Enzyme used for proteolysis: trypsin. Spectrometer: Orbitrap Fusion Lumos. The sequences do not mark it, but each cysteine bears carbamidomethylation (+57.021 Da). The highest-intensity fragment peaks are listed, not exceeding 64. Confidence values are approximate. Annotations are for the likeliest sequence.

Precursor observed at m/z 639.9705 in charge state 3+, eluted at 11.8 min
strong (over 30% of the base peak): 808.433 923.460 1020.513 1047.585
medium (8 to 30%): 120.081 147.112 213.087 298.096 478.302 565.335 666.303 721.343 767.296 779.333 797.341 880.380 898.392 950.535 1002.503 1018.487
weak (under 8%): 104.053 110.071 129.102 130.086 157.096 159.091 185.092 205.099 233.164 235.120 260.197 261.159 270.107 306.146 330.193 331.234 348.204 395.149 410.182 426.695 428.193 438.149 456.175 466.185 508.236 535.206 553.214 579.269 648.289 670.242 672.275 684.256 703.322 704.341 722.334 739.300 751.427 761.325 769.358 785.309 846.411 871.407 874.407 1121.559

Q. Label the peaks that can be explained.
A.
1020.513	y9
923.460	y8
808.433	y7
565.335	y5
797.341	b7
213.087	int PD
898.392	b8
880.380	b8-H2O
666.303	b6
1002.503	y9-H2O
120.081	Imm-F
478.302	y4
779.333	b7-H2O
147.112	y1
298.096	int HC
331.234	y3
684.256	int PHCASM
270.107	int PDG
185.092	int PD-CO
648.289	b6-H2O
159.091	Imm-W
235.120	int PH
104.053	Imm-M
110.071	Imm-H
260.197	y2
129.102	y1-H2O
306.146	int SFA
1121.559	y10
466.185	int PHCA
579.269	b5
330.193	b3-H2O
130.086	y1-NH3
508.236	b4
395.149	int PHC
348.204	b3

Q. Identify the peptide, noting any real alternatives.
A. LPHCASMTPDGWSFALK
Probability: 99%
Competing matches: none